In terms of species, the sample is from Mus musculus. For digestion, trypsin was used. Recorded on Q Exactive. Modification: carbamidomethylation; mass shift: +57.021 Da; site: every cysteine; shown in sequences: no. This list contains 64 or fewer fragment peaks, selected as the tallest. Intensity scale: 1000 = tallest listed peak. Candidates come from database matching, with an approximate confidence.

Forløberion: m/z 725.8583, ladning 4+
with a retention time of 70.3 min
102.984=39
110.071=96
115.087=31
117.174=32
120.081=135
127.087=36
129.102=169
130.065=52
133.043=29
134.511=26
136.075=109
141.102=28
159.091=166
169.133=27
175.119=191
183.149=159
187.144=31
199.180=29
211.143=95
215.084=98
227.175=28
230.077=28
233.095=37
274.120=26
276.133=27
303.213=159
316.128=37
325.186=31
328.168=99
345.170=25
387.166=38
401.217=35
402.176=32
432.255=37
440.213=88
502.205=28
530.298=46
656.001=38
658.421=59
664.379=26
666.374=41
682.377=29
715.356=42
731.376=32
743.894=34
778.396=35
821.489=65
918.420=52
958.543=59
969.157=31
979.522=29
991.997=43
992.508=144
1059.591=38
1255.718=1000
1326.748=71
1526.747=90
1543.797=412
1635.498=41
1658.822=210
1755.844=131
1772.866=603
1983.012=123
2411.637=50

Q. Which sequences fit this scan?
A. MTLWWEAPLNDGCAPVTHYIIEKR 99%

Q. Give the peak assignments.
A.
* 110.071 = imm. H
* 133.043 = imm. C(cam)
* 136.075 = imm. Y
* 159.091 = imm. W
* 175.119 = y1
* 183.149 = int. PL-28
* 199.180 = int. II-28
* 211.143 = int. PL
* 215.084 = b2-18
* 227.175 = int. II
* 230.077 = int. ND
* 233.095 = b2
* 303.213 = y2
* 316.128 = int. WE
* 325.186 = int. PLN
* 328.168 = b3-18
* 387.166 = int. WEA
* 401.217 = int. TLW
* 402.176 = int. THY
* 432.255 = y3
* 440.213 = int. PLND
* 502.205 = int. WWE
* 530.298 = y8(2+)
* 658.421 = y5
* 743.894 = y12(2+)
* 821.489 = y6
* 918.420 = b7
* 958.543 = y7
* 991.997 = y17(2+)
* 1059.591 = y8
* 1255.718 = y10
* 1326.748 = y11
* 1543.797 = y13
* 1658.822 = y14
* 1755.844 = y15-17
* 1772.866 = y15
* 1983.012 = y17

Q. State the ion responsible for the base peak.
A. The peak at m/z 1255.718 belongs to y10, i.e. the last 10 residues (PVTHYIIEKR), charge 1+.